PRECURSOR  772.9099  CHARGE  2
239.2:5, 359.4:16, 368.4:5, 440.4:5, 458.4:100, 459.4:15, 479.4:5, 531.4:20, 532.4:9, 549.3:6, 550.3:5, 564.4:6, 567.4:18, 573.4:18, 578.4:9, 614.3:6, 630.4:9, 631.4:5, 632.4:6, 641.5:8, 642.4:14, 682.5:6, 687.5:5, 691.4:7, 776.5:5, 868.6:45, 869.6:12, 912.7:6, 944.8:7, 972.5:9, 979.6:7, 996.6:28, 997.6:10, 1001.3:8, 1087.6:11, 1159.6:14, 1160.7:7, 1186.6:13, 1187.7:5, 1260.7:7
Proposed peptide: VGGATYQVPVDVRPS, 0.99
PTMs: none
Formula: C68H109N19O22
Calculated monoisotopic mass: 1543.7995 Da
Precursor error: +3.7 ppm
Intensity explained: 73%
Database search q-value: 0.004
Precursor neutral mass: 1543.805 Da
Specificity: one end was not made by the enzyme
Annotated peaks:
359.4 → y_3
368.4 → b_5-H2O
440.4 → y_4-H2O
458.4 → y_4
459.4 → y_4 13C
531.4 → b_6-H2O
532.4 → b_6-H2O 13C
549.3 → b_6
573.4 → y_5
776.5 → b_8
868.6 → y_8
869.6 → y_8 13C
972.5 → b_10
979.6 → y_9-NH3
996.6 → y_9
997.6 → y_9 13C
1087.6 → b_11
1159.6 → y_10
1160.7 → y_10 13C
1186.6 → b_12
1187.7 → b_12 13C
1260.7 → y_11

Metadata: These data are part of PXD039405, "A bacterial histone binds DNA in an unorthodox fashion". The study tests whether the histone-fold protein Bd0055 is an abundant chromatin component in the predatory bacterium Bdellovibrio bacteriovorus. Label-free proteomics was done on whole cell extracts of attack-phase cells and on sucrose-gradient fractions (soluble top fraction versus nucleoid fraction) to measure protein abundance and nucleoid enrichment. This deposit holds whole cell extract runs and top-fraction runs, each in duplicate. Sample conditions: organism: Bdellovibrio bacteriovorus; material: cells; extract: sucrose gradient top fraction (soluble cytosolic proteins); method: LTQ Orbitrap Velos, CID, 120 min stepped gradient. Digestion: trypsin. Fragmentation by CID. MS2 resolution: low (0.5 m/z tolerance).